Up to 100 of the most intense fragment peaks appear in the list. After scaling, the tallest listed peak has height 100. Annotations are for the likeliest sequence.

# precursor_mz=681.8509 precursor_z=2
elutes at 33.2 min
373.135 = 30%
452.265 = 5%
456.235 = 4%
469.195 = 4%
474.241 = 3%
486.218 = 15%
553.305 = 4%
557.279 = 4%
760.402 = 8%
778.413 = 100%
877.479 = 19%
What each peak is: 553.305 is y5 | 778.413 is y8 | 877.479 is y9 | 373.135 is b3 | 486.218 is b4 | 760.402 is y8-H2O | 469.195 is b4-NH3
Peptide candidates: {"NEELVPGATFTGK": "90%"}
Modifications: none | Elemental formula: C60H95N15O21 | Calculated mass: 1361.6827 Da | Precursor error: +3.3 ppm | Intensity explained: 91% | Measured neutral mass: 1361.687 Da | Stretches of unproven order: N1-E3, P6-A8, T9-K13

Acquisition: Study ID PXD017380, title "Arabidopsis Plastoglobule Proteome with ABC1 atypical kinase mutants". The origin of the sample is Arabidopsis thaliana. Peptides were produced with trypsin as the protease. Instrument used: Q Exactive.